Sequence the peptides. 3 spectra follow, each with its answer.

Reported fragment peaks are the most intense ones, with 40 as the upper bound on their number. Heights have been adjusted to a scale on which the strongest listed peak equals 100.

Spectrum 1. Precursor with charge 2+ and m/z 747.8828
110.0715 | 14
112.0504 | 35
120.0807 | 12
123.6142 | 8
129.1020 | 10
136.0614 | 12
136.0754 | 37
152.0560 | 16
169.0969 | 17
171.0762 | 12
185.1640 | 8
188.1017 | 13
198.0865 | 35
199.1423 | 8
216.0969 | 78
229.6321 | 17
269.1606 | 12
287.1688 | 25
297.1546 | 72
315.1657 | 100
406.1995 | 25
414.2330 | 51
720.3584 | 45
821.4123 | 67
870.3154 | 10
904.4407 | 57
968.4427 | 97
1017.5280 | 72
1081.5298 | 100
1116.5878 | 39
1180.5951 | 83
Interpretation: NTVVIM(+15.99)TSNLGSSR
Estimated probability: 0.99
Calculated mass: 1493.7508 Da | Share of listed intensity explained: 78% | Source protein: Chaperone protein ClpB (clpB, Q9KU18) | Position in protein: 711-724
Fragment ions:
a2 188.1017
b2-H2O 198.0865
int(VV) 199.1423
b2 216.0969
a3 287.1688
b3-H2O 297.1546
b3 315.1657
y4 406.1995
b4 414.2330
y7 720.3584
y8 821.4123
y9-CH4SO 904.4407
y9 968.4427
y10-CH4SO 1017.5280
y10 1081.5298
y11 1180.5951

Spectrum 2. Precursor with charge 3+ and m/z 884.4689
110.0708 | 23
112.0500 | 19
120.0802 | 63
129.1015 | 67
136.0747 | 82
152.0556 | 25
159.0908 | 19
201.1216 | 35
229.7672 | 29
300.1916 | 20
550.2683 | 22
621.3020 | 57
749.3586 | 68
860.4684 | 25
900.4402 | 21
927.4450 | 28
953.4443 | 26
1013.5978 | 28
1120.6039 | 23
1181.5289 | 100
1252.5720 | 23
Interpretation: SLVGLGGTKSISISVAGGGGGFGAAGGFGGR
Estimated probability: 0.90
Calculated mass: 2650.3827 Da | Share of listed intensity explained: 55% | Source protein: Keratin, type II cytoskeletal 2 epidermal (KRT2, P35908) | Position in protein: 62-92
Fragment ions:
immonium F 120.0802
b2 201.1216
b3 300.1916
y6 550.2683
y7 621.3020
y9 749.3586
y11 953.4443
b11 1013.5978
y15 1181.5289
y16 1252.5720

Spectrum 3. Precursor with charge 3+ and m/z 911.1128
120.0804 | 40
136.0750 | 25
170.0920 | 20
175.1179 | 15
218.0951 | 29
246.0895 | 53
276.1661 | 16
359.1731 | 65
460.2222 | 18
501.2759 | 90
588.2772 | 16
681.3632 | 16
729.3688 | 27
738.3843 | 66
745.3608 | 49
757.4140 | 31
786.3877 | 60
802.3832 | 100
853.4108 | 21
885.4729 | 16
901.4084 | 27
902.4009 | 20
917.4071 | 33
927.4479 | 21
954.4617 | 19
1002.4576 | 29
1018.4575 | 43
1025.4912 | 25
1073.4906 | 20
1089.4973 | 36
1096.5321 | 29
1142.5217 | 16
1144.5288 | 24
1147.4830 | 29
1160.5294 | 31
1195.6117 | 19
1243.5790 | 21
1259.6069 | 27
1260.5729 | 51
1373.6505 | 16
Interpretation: NMITGAAQMDGGILVVAATDGPM(+15.99)PQTR
Estimated probability: 0.98
Calculated mass: 2730.3139 Da | Share of listed intensity explained: 69% | Source protein: Elongation factor Tu-B (tufB, Q9KUZ6) | Position in protein: 91-117
Fragment ions:
y1 175.1179
a2 218.0951
b2 246.0895
y2 276.1661
b3 359.1731
b4 460.2222
y4 501.2759
b6 588.2772
y6-CH4SO 681.3632
y7-CH4SO 738.3843
y6 745.3608
y7 802.3832
y8-CH4SO 853.4108
y8 917.4071
y9-CH4SO 954.4617
y9 1018.4575
y10-CH4SO 1025.4912
y10 1089.4973
y11-CH4SO 1096.5321
y11-H2O 1142.5217
b12 1147.4830
y11 1160.5294
y12 1259.6069
b13 1260.5729
b14 1373.6505

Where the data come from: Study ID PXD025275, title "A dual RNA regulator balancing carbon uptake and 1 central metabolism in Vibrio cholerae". The biological source of the sample is Vibrio cholerae O1 biovar El Tor str. N16961. Sample details: material: cell lysate immunoprecipitate; genotype: wild type with empty vector control; treatment: anti-FLAG pull-down; medium: LB; time: mid-log phase. The protein sample was treated with trypsin for digestion. Setup: Q Exactive Plus, HCD.